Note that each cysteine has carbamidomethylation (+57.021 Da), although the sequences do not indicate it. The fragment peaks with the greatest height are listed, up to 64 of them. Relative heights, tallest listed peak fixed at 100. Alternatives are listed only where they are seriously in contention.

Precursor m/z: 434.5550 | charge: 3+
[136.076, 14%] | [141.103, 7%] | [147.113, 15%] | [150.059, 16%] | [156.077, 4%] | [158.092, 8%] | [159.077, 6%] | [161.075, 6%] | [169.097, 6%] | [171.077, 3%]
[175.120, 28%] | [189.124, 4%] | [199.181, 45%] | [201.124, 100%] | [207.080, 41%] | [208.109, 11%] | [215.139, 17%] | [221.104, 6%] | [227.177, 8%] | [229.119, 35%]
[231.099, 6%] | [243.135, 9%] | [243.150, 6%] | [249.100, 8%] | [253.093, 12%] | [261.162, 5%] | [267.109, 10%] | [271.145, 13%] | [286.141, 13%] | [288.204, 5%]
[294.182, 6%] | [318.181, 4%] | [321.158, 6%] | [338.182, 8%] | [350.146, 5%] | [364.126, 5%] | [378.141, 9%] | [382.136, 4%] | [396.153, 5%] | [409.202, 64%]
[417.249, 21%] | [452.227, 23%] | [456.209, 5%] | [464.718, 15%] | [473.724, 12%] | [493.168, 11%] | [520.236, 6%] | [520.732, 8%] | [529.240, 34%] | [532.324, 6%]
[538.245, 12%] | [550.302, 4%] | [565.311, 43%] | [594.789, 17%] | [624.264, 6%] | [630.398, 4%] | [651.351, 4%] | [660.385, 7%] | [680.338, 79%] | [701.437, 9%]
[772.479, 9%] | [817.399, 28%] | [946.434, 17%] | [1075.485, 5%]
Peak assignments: 175.120 y1 +R, 338.182 y2 +Y, 452.227 y3 +N, 565.311 y4 +L, 680.338 y5 +D, 817.399 y6 +H, 409.202 y6²⁺, 946.434 y7 +E, 473.724 y7²⁺, 1075.485 y8 +E, 538.245 y8²⁺, 594.789 y9²⁺ +L, 227.177 b2 +LL, 158.092 y1-NH3, 321.158 y2-NH3, 464.718 y7-H2O²⁺, 529.240 y8-H2O²⁺, 199.181 a2, 201.124 internal DL-CO, 215.139 internal LE-CO, 229.119 internal DL, 243.135 internal LE, 249.100 internal EH-H2O, 253.093 internal HD, 267.109 internal EH, 364.126 internal EHD-H2O, 378.141 internal EEH-H2O, 382.136 internal EHD, 396.153 internal EEH, 136.076 immonium Y
Suggested sequence: LLEEHDLNYR (confidence 0.99)
Mods: none
Chemical formula: C57H88N16O19
Calculated mass: 1300.6412 Da
Precursor mass error: +1.5 ppm
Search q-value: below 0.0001

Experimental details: The analysed material came from Bombyx mori. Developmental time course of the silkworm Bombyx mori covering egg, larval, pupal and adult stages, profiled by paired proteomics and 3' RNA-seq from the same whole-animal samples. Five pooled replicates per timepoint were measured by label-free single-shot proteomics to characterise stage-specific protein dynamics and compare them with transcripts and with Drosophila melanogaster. Sample details: material: whole animal; time: pupa, day 3 post-pupation; stage: pupa. The sample was digested using trypsin. MS/MS on Orbitrap Exploris 480, fragmentation by HCD.